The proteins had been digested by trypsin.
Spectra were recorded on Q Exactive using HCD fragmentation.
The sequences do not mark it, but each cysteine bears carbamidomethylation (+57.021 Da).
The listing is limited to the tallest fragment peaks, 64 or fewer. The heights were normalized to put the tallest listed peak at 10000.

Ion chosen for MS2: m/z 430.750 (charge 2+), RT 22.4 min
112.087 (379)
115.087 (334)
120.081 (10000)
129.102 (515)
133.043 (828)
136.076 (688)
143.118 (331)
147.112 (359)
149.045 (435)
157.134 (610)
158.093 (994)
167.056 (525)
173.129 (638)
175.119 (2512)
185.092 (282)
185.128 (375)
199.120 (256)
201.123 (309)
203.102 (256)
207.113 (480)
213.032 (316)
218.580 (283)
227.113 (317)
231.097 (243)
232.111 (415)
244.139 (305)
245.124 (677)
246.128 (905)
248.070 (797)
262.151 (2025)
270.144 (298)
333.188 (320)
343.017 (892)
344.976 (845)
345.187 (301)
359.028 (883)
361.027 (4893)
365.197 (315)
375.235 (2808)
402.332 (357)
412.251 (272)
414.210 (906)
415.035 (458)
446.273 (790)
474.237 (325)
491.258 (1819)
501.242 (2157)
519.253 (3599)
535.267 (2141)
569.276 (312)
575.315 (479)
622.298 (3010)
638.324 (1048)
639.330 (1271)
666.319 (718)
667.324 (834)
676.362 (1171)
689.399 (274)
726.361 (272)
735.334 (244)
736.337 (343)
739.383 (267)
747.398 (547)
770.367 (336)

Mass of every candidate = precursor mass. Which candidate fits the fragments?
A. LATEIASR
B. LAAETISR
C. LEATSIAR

Choose A, LATEIASR. b and y ions that find a matching peak: 8 for A, 6 for B and 3 for C.

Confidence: high
Annotation: 112.087 is imm(R-NH3), 157.134 is a2, 158.093 is y1-NH3, 175.119 is y1, 185.128 is b2, 244.139 is y2-H2O, 245.124 is y2-NH3, 262.151 is y2, 333.188 is y3, 365.197 is y7-H2O^2, 446.273 is y4, 575.315 is y5, 676.362 is y6, 747.398 is y7
Probably co-isolated: RSTSSFSCLSR/3 at m/z 429.88, with 345.187 is b3, 375.235 is y3, 519.253 is b5, 535.267 is y4, 622.298 is y5, 666.319 is b6